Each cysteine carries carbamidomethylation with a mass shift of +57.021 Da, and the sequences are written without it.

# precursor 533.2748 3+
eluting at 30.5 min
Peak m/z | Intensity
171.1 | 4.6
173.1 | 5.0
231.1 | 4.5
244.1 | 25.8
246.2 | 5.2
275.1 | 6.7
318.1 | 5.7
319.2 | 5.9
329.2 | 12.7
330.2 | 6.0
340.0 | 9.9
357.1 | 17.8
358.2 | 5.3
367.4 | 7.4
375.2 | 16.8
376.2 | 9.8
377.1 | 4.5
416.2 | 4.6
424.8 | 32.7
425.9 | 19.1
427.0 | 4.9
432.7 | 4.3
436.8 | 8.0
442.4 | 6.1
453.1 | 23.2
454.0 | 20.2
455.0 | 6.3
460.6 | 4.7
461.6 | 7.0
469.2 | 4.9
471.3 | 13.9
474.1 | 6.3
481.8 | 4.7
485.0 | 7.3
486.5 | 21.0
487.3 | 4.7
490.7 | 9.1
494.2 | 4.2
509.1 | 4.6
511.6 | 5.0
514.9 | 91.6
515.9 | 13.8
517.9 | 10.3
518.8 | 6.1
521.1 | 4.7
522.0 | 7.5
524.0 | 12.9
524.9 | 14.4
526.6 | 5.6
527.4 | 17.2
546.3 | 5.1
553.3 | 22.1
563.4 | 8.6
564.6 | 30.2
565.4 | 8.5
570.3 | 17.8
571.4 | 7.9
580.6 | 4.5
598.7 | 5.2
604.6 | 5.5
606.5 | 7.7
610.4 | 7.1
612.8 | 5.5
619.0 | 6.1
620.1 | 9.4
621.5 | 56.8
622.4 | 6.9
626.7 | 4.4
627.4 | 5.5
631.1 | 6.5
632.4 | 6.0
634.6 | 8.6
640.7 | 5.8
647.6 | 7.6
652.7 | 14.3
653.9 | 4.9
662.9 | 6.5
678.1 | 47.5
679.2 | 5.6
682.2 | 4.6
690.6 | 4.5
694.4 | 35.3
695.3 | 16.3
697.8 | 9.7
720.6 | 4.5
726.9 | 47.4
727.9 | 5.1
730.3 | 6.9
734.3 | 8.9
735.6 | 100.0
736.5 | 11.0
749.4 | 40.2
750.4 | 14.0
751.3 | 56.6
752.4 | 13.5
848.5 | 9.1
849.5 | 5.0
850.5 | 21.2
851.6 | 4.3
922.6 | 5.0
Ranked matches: {"GADLNVGVTHAPYQR": "very high, 99%"}
Chemical formula: C69H108N22O22; Calculated mass: 1596.8009 Da; Explained intensity: 41%
Labelled peaks:
  244.1 b3
  329.2 a4
  357.1 b4
  358.2 b4+i
  453.1 b5-H2O
  471.3 b5
  486.5 y8^2
  490.7 y13^3
  514.9 y9^2
  527.4 p-H2O^3
  553.3 b6-NH3
  563.4 y4
  564.6 y10^2
  570.3 b6
  571.4 b6+i
  621.5 y11^2
  634.6 y5
  678.1 y12^2
  735.6 y13^2

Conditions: Species sampled: Cutibacterium granulosum DSM 20700. Peptides were generated by digestion with trypsin. Instrument and fragmentation method: Orbitrap Fusion Lumos, CID. Fragment masses are of low resolution, good to about 0.5 m/z.